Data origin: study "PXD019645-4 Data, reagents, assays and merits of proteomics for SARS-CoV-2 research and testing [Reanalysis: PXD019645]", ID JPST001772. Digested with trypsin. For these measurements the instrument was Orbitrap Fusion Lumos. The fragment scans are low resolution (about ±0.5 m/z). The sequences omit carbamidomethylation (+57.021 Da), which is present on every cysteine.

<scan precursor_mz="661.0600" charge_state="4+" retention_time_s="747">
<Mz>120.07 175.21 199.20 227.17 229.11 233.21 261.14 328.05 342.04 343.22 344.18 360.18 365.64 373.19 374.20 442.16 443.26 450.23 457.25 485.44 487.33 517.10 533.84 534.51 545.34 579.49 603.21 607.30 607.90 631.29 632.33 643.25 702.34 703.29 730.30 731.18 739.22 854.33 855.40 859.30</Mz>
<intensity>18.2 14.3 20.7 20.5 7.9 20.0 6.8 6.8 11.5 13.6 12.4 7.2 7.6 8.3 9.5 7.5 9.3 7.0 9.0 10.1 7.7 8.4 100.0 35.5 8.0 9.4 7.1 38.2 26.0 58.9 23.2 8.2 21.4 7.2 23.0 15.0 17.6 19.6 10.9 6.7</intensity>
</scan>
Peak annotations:
175.21	y(1)
450.23	y(3)
579.49	y(4)
739.22	y(5)
854.33	y(6)
485.44	y(7)(2+)
533.84	y(8)(2+)
607.30	y(9)(2+)
373.19	b(3)
517.10	b(5)
631.29	b(6)
730.30	b(7)
365.64	b(7)(2+)
859.30	b(8)
545.34	b(10)(2+)
442.16	b(4)-18
443.26	b(4)-17
603.21	a(6)
702.34	a(7)
120.07	imm F
632.33	b(6)+i
855.40	y(6)+i
Possible sequences: {"DRTSGNVEDDLIIFPDDCEFKR": 0.99}
Chemical formula: C112H173N31O41S; Precursor mass error: -0.6 ppm; Neutral mass: 2640.211 Da